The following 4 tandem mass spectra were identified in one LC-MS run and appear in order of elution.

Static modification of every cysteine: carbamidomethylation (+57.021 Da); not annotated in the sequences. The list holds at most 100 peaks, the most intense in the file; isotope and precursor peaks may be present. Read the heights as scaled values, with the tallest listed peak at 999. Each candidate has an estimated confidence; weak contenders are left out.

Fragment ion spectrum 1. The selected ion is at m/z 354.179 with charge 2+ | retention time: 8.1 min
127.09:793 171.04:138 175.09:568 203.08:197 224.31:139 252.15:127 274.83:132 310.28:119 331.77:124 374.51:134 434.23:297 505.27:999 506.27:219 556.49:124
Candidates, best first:
1. AMAGTTR - 85%
Modifications: none; Measured neutral mass: 706.343 Da
Fragment annotation: a2 175.09, b2 203.08, y4 434.23, y5 505.27, y5 13C 506.27

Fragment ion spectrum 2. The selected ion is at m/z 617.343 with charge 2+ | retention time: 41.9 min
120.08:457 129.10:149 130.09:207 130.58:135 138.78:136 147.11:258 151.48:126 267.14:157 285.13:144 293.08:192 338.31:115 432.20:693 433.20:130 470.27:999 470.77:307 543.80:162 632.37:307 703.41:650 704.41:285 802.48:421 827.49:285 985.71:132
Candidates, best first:
1. FFHVAPLAGFK - 99%
Modifications: none; Measured neutral mass: 1232.671 Da
Fragment annotation: imm. F 120.08, y1-H2O 129.10, y1-NH3 130.09, y1 147.11, a2 267.14, int FH 285.13, b3 432.20, b3 13C 433.20, y9++ 470.27, y9++ 13C 470.77, y6 632.37, y7 703.41, y7 13C 704.41, y8 802.48

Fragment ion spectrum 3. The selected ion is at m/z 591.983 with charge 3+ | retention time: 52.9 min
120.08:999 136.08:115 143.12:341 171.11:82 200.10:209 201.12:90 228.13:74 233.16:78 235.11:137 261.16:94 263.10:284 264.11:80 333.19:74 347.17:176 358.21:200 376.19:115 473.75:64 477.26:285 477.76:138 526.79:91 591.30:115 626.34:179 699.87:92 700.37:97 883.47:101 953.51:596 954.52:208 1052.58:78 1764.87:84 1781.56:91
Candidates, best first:
1. FDLFAQVPHLTFPGGK - 90%
Modifications: none; Measured neutral mass: 1772.927 Da
Fragment annotation: imm. F 120.08, int AQ 200.10, int QV 228.13, a2 235.11, y3 261.16, b2 263.10, b2 13C 264.11, int FAQ 347.17, y4 358.21, b3 376.19, y9++ 477.26, y9++ 13C 477.76, y10++ 526.79, y12++ 626.34, y13++ 699.87, b12-NH3++ 700.37, y9 953.51, y9 13C 954.52, y10 1052.58

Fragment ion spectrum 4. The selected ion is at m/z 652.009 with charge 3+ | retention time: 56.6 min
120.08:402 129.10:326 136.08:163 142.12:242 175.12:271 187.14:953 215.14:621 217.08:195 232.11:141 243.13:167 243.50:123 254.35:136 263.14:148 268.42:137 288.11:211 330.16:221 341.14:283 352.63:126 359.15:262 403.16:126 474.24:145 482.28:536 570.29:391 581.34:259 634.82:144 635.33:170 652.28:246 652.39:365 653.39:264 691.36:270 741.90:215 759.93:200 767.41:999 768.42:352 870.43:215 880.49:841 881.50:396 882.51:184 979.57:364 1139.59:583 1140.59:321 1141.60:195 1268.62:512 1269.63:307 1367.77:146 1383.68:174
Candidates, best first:
1. ITDAATLECVIDAVGHLR - 99%
Modifications: only the fixed ones; Measured neutral mass: 1953.005 Da
Fragment annotation: y1 175.12, a2 187.14, b2 215.14, int TD 217.08, int LE 243.13, int TDA 288.11, b3 330.16, int TDAA 359.15, int LEC 403.16, y4 482.28, y10++ 570.29, y5 581.34, y11++ 634.82, y11++ 13C 635.33, y12++ 691.36, y13++ 741.90, y7 767.41, y16++ 870.43, y8 880.49, y8 13C 881.50, y8 13C2 882.51, y9 979.57, y10 1139.59, y10 13C 1140.59, y10 13C2 1141.60, y11 1268.62, y11 13C 1269.63

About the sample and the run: Cleaved with trypsin. These are HCD spectra acquired on Orbitrap Exploris 480.